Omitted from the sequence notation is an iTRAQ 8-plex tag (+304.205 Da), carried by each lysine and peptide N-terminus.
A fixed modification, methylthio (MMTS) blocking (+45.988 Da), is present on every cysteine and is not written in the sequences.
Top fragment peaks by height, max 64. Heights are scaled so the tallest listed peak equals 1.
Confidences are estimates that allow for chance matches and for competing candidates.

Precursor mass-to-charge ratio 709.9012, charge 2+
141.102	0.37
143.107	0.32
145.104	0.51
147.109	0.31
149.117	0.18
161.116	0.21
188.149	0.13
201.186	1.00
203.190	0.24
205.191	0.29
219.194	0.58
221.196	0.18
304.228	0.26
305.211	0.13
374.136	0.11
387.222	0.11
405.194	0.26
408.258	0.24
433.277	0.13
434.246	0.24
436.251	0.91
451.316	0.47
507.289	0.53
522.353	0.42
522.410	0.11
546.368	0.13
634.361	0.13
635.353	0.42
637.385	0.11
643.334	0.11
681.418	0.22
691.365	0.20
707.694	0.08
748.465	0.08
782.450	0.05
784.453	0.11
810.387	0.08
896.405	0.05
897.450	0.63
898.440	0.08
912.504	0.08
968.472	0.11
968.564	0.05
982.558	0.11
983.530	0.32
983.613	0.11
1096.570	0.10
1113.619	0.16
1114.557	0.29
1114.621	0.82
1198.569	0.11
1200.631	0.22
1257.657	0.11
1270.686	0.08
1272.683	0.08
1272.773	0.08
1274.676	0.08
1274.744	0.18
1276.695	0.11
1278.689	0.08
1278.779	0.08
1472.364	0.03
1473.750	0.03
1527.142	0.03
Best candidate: MAQFDAK
Estimated confidence: 0.99
Close rivals: n/a
Error: +2.1 ppm; Explained intensity: 32%; Backbone bonds with an ion: 6 of 6; Taxon: Homo sapiens
Assignments:
141.102	0.37 [none]
143.107	0.32 [none]
145.104	0.51 [none]
147.109	0.31 [none]
149.117	0.18 [none]
161.116	0.21 [none]
188.149	0.13 [none]
201.186	1.00 [none]
203.190	0.24 [none]
205.191	0.29 [none]
219.194	0.58 [none]
221.196	0.18 [none]
304.228	0.26 [none]
305.211	0.13 [intact tag]
374.136	0.11 [none]
387.222	0.11 [none]
405.194	0.26 [none]
408.258	0.24 [a1]
433.277	0.13 [none]
434.246	0.24 [none]
436.251	0.91 [b1]
451.316	0.47 [y1]
507.289	0.53 [b2]
522.353	0.42 [y2]
522.410	0.11 [none]
546.368	0.13 [none]
634.361	0.13 [none]
635.353	0.42 [b3]
637.385	0.11 [y3]
643.334	0.11 [none]
681.418	0.22 [none]
691.365	0.20 [none]
707.694	0.08 [none]
748.465	0.08 [none]
782.450	0.05 [none]
784.453	0.11 [y4]
810.387	0.08 [none]
896.405	0.05 [none]
897.450	0.63 [b5]
898.440	0.08 [none]
912.504	0.08 [y5]
968.472	0.11 [b6]
968.564	0.05 [none]
982.558	0.11 [none]
983.530	0.32 [y6]
983.613	0.11 [none]
1096.570	0.10 [none]
1113.619	0.16 [none]
1114.557	0.29 [none]
1114.621	0.82 [none]
1198.569	0.11 [none]
1200.631	0.22 [none]
1257.657	0.11 [none]
1270.686	0.08 [none]
1272.683	0.08 [none]
1272.773	0.08 [none]
1274.676	0.08 [none]
1274.744	0.18 [none]
1276.695	0.11 [none]
1278.689	0.08 [none]
1278.779	0.08 [none]
1472.364	0.03 [none]
1473.750	0.03 [none]
1527.142	0.03 [none]

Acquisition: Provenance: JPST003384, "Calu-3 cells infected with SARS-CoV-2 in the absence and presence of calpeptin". The sample material stems from Homo sapiens. Conditions of this sample: strain: Calu-3; material: cells. Cleavage enzyme: trypsin. Measurements were performed with TripleTOF 5600 as the instrument.